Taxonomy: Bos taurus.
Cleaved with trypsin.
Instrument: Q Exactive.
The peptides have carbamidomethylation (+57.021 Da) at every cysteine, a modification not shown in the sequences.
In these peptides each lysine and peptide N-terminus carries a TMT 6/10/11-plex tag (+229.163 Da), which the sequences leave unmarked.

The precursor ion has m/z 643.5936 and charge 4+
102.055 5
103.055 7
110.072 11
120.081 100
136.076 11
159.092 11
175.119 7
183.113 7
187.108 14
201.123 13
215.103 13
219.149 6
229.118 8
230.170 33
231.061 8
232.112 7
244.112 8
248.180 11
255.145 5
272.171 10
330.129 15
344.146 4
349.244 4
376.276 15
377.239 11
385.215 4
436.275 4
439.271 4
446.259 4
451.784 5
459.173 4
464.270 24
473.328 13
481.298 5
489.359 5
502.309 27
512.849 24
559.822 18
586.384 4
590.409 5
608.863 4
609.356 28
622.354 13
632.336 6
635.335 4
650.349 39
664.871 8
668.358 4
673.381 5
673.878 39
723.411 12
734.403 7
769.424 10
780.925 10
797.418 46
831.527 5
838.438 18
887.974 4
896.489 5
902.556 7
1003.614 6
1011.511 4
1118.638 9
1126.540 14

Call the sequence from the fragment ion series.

Precursor m/z 643.5936, charge 4+, neutral mass 2570.345 Da.

y series | from C-terminus | start H2O + H+ (19.018):
y1 175.119: +156.101 = R
y2 272.171: +97.052 = P
y ion 831.527: +559.356 = an unassigned stretch
y ion 902.556: +71.029 = A
y ion 1003.614: +101.058 = T
y ion 1118.638: +115.024 = tentatively D
Remainder from the last y ion to MH+: 1452.71 = an unassigned stretch

For the b series, read from the N-terminus and start from a proton (1.007):
b1 377.239: +376.232 = F with the terminal +229.16
b2 464.270: +87.031 = S
b3 650.349: +186.079 = W
b4 797.418: +147.069 = F
b5 896.489: +99.071 = V
b6 1011.511: +115.022 = D
b7 1126.540: +115.029 = D

Between the cleavages of b 1126.540 and y 1118.638, by the precursor mass: 327.18 = an unassigned stretch

Partial sequence: FSWFVDD<gap 327.18><gap 115.024>TA<gap 559.356>PR.

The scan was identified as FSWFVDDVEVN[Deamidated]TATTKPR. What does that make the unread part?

327.18 = VEV (calculated 327.179)
115.024 = N[Deamidated] (calculated 115.027)
559.356 = TTK[TMT6plex] (calculated 559.353)
The whole peptide comes to 2570.342 Da, against 2570.345 measured.

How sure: high, 99%
Peaks accounted for:
* 102.055 = immonium E
* 120.081 = immonium F
* 159.092 = immonium W
* 175.119 = y1
* 187.108 = VD-CO internal
* 201.123 = VE-CO internal
* 215.103 = VD internal
* 229.118 = VE internal
* 230.170 = tag ion
* 231.061 = DD internal
* 255.145 = y2-NH3
* 272.171 = y2
* 330.129 = VDD internal
* 344.146 = DVE internal
* 349.244 = a1
* 377.239 = b1
* 436.275 = a2
* 446.259 = b2-H2O
* 451.784 = y6²⁺
* 459.173 = DDVE internal
* 464.270 = b2
* 502.309 = y7²⁺
* 559.822 = y8²⁺
* 609.356 = y9²⁺
* 622.354 = a3
* 632.336 = b3-H2O
* 650.349 = b3
* 664.871 = y10-H2O²⁺
* 673.878 = y10²⁺
* 723.411 = y11²⁺
* 769.424 = a4
* 780.925 = y12²⁺
* 797.418 = b4
* 831.527 = y5
* 838.438 = y13²⁺
* 887.974 = y14²⁺
* 896.489 = b5
* 902.556 = y6
* 1003.614 = y7
* 1011.511 = b6
* 1118.638 = y8
* 1126.540 = b7